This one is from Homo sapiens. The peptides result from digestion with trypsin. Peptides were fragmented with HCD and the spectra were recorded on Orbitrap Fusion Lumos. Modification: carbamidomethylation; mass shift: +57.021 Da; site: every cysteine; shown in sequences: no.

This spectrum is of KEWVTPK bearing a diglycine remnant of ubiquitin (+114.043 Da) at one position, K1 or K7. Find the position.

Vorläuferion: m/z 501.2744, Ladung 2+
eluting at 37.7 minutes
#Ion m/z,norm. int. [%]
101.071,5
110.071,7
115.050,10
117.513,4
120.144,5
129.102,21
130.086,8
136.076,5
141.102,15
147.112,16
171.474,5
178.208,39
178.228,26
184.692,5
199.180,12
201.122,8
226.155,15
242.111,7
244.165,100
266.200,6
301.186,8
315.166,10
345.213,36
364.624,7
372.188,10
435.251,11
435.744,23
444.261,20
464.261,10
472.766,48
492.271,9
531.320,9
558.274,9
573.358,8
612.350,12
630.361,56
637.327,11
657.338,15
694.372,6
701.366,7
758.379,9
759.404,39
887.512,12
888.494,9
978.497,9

y2 at 244.165, y5 at 630.361 and y6 at 759.404 can be matched with the modification on K1, but not with it on K7. K1 carries the modification: K(gg)EWVTPK.

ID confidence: 0.99
Assignments:
244.165,y2
630.361,y5
759.404,y6
345.213,y3
129.102,y1-H2O
147.112,y1
657.338,b4
226.155,y2-H2O
612.350,y5-H2O
372.188,b2
558.274,b3
758.379,b5
492.271,prec-H2O^2
201.122,int VT
130.086,y1-NH3